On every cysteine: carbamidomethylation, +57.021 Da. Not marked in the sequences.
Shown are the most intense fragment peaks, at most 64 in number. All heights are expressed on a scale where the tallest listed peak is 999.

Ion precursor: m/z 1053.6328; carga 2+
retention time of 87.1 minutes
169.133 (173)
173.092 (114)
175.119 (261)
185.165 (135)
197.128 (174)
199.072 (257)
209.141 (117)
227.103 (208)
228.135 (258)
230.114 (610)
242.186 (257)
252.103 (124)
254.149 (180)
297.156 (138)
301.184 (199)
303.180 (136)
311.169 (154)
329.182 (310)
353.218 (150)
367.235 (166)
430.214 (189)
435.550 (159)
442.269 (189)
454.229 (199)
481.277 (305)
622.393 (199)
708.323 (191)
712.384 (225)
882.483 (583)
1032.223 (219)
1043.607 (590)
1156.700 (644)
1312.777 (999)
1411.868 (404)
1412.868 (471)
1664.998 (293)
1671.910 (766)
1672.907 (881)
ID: TAGVLGPVVGVIGTLQALEAIK (0.90)
Intensity explained: 52%; Cleavages seen: 8 of 21; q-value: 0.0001; Order not shown by the fragments: T1-A2, G6-V8, G10-V11, G13-K22
Peaks accounted for: 173.092 (b2) | 228.135 (int. AGV) | 230.114 (b3) | 242.186 (y2-H2O) | 254.149 (int. GPV) | 311.169 (b4-H2O) | 329.182 (b4) | 353.218 (int. GPVV) | 367.235 (int. VLGP) | 442.269 (b5) | 481.277 (b6-H2O) | 1043.607 (y10) | 1156.700 (y11) | 1312.777 (y13) | 1411.868 (y14) | 1412.868 (y14+i) | 1664.998 (y17)

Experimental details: Digestion of the proteins employed trypsin. Data were collected with HCD fragmentation on Q Exactive HF.